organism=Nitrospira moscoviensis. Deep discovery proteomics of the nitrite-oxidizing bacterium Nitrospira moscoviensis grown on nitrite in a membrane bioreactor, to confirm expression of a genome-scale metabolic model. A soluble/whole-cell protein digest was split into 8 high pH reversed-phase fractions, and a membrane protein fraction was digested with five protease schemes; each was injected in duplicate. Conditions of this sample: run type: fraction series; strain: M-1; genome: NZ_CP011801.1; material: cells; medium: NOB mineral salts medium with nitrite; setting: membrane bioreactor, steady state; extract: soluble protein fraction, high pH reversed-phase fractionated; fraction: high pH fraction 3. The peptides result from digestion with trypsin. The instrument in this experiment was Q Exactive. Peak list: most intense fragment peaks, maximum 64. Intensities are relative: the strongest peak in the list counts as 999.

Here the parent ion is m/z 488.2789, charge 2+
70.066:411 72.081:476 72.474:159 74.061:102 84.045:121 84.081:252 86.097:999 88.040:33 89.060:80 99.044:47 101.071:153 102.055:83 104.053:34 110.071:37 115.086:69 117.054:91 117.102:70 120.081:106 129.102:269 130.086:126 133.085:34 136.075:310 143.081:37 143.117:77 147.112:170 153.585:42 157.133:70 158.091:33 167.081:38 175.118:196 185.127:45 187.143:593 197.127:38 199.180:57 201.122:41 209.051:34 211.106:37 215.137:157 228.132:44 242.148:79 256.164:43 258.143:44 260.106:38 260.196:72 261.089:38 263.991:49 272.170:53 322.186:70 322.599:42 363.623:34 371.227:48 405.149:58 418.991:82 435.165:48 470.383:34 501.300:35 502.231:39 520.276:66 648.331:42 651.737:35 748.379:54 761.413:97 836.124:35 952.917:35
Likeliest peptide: TLLQMELK
Estimated probability: 0.99
Competing matches: none close
Mods: none; Monoisotopic mass: 974.5471 Da; Precursor error: -3.9 ppm; Explained intensity: 49%; Cleavages seen: 5 of 7; From protein: Uncharacterized protein (NITMOv2_2235, A0A0K2GCG4); Location: 85-92; Organism: Nitrospira moscoviensis; Precursor neutral mass: 974.543 Da; Residues the ladder does not order: T1-L2, M5-E6
Ion assignments:
a1: 74.061
imm(E-H2O): 84.045
imm(K-NH3): 84.081
imm(L/I): 86.097
imm(Q): 101.071
imm(E): 102.055
imm(M): 104.053
y1-H2O: 129.102
y1-NH3: 130.086
y1: 147.112
a2: 187.143
b2-H2O: 197.127
b2: 215.137
y2: 260.196
y3-H2O: 371.227
LQME internal: 502.231
y4: 520.276
y5: 648.331
y6: 761.413